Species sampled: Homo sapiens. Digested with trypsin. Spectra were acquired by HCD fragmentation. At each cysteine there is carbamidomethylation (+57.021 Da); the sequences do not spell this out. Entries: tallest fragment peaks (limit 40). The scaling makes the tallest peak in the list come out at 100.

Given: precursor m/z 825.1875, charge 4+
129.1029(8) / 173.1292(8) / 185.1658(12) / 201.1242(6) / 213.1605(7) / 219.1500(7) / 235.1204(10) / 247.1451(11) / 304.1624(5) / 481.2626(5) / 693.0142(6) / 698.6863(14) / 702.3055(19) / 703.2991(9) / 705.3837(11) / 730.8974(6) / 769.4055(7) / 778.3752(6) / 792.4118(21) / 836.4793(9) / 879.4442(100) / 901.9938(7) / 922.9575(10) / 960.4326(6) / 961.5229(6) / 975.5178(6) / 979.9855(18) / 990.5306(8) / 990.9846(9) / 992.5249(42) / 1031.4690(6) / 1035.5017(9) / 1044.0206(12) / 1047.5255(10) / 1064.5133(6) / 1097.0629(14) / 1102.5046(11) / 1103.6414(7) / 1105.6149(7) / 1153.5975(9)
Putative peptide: IVPHTEVVDLKAQLQMM[Oxidation]ENLISSSQETIK, 75%; else IVPHTEVVDLKAQLQM[Oxidation]MENLISSSQETIK, 15%
The fragments leave the site open.
Protein's organism: Homo sapiens | Precursor neutral mass: 3296.721 Da
Fragment ions for the first candidate: 705.3837: y6; 792.4118: y7 +S; 879.4442: y8 +S; 992.5249: y9 +I; 1105.6149: y10 +L; 213.1605: b2 +IV; 990.5306: b9; 836.4793: b15^2; 901.9938: b16^2 +M; 975.5178: b17^2 +M[Oxidation]; 1097.0629: b19^2 +EN; 1153.5975: b20^2 +L; 769.4055: b20^3; 129.1029: y1-H2O; 185.1658: a2; 173.1292: internal IS-CO; 201.1242: internal IS; 235.1204: internal PH